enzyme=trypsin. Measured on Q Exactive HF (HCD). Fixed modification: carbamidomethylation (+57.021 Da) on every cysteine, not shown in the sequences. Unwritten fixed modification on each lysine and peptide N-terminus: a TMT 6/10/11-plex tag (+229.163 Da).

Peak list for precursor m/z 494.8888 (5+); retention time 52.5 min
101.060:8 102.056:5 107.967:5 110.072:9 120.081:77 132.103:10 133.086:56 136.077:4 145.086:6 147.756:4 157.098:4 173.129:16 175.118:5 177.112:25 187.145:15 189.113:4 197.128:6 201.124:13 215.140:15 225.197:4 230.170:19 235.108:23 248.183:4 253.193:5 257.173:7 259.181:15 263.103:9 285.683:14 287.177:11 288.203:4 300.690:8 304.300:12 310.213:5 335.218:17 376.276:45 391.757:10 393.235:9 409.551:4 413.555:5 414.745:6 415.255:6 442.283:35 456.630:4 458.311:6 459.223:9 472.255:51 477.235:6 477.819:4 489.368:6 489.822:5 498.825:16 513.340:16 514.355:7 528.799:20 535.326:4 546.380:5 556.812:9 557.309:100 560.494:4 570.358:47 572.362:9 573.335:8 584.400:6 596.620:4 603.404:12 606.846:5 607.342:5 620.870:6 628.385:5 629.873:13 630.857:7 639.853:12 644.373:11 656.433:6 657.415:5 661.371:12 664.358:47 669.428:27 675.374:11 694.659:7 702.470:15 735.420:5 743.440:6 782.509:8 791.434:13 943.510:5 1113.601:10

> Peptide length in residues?
Residue count: 18.

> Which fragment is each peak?
376.276 y1 +K, 513.340 y2 +H, 257.173 y2++, 570.358 y3 +G, 285.683 y3++, 669.428 y4 +V, 335.218 y4++, 782.509 y5 +I, 391.757 y5++, 442.283 y6++ +T, 498.825 y7++ +L, 572.362 y8++ +F, 629.873 y9++ +D, 300.690 b3++ +RVD, 414.745 b5++ +VE, 943.510 b6 +D, 472.255 b6++, 528.799 b7++ +L, 1113.601 b8 +G, 557.309 b8++, 606.846 b9++ +V, 664.358 b10++ +D, 489.822 y7-H2O++, 620.870 y9-H2O++, 157.098 int GV, 187.145 int LT-CO, 197.128 int LT-H2O, 215.140 int LT, 235.108 int DF-CO, 263.103 int DF, 477.235 int DFLT, 102.056 immonium E, 110.072 immonium H, 120.081 immonium F, 230.170 tag ion, 607.342 b9++ isotope

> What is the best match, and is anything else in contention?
{"RVDVEDLGVDFLTIVGHK": 0.99}